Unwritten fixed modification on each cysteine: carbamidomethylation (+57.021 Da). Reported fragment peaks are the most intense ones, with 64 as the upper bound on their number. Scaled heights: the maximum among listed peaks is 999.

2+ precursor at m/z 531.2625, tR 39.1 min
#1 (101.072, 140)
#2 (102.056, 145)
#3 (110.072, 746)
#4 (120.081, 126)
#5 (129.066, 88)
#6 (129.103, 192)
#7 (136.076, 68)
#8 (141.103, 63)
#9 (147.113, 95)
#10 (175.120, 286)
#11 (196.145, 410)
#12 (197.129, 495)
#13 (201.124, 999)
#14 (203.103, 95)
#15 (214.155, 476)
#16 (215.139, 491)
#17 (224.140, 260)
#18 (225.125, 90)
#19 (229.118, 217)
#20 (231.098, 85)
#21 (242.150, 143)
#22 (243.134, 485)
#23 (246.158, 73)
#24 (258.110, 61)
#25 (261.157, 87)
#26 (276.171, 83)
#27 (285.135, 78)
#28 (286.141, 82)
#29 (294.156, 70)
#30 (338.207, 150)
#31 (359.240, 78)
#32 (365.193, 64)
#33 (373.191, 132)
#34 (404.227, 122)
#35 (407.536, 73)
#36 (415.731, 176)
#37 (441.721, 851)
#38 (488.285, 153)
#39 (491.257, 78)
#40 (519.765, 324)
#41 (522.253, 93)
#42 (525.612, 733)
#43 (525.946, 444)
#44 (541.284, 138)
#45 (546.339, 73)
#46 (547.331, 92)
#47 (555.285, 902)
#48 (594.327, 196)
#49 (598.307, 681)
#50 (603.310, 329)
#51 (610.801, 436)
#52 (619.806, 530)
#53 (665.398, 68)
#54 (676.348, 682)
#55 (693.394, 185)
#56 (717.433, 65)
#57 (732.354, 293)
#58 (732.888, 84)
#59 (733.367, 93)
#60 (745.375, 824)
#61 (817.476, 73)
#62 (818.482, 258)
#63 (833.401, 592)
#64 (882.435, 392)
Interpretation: DLTEDELAR
Chance of being right: 99%
Not ruled out: none
Error: +6.4 ppm
Backbone bonds with an ion: 7 of 8
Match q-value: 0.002
Neutral mass: 1060.510 Da
Residues the ladder does not order: D1-L2
Assignments: immonium E (102.056), y1 (175.120), a2 (201.124), b2 (229.118), y2 (246.158), y3 (359.240), y4 (488.285), precursor-H2O++ (522.253), y5 (603.310), y6 (732.354), y7 (833.401)

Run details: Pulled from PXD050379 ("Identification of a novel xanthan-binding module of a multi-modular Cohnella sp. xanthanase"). Derived from Cohnella sp. The sample: strain: 56 VKM B-36720; genome: JAZDQE000000000; material: culture supernatant (secretome); extract: in-gel tryptic digest. Protease: trypsin. Spectra were acquired by HCD fragmentation; the instrument was Q Exactive HF.